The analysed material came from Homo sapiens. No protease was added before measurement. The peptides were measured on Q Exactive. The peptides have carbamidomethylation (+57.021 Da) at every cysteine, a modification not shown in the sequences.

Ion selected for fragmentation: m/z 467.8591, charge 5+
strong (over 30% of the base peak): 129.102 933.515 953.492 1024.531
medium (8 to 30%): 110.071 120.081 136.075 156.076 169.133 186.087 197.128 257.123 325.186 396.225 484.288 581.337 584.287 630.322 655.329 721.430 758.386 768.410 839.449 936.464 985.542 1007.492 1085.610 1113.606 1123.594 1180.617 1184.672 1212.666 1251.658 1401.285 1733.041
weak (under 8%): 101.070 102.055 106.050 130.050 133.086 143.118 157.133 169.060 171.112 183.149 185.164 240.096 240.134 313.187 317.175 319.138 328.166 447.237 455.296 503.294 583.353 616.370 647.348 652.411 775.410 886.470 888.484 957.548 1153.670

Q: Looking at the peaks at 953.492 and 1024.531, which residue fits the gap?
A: Gap 71.039: alanine (A), residue mass 71.037.

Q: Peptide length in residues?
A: Residue count: 22.

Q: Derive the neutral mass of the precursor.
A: Multiplying (m/z − 1.00728) by 5 gives a neutral mass of 2334.259 Da.

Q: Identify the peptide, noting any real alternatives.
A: PVQAAYQKVVAGVANALAHKYH
Match probability: 99%
Other candidates: none found

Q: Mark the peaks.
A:
- 156.076: y1+
- 319.138: y2+
- 447.237: y3+
- 584.287: y4+
- 655.329: y5+
- 328.166: y5++
- 768.410: y6+
- 839.449: y7+
- 953.492: y8+
- 1024.531: y9+
- 1123.594: y10+
- 1180.617: y11+
- 1251.658: y12+
- 647.348: y18+++
- 197.128: b2+
- 325.186: b3+
- 396.225: b4+
- 630.322: b6+
- 758.386: b7+
- 886.470: b8+
- 985.542: b9+
- 1212.666: b12+
- 936.464: y8-NH3+
- 1007.492: y9-NH3+
- 169.133: a2+
- 957.548: a9+
- 1184.672: a12+
- 143.118: int. VA-CO
- 171.112: int. VA
- 186.087: int. AN
- 257.123: int. ANA
- 455.296: int. QKVV
- 101.070: Q immonium
- 110.071: H immonium
- 136.075: Y immonium

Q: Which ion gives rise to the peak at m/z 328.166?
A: At m/z 328.166: y5++, corresponding to the last 5 residues (AHKYH), charge 2+.

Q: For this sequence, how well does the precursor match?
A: The calculated m/z comes out at 467.8592, for an error of -0.2 ppm.

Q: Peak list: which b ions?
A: b2, b3, b4, b6, b7, b8, b9 and b12.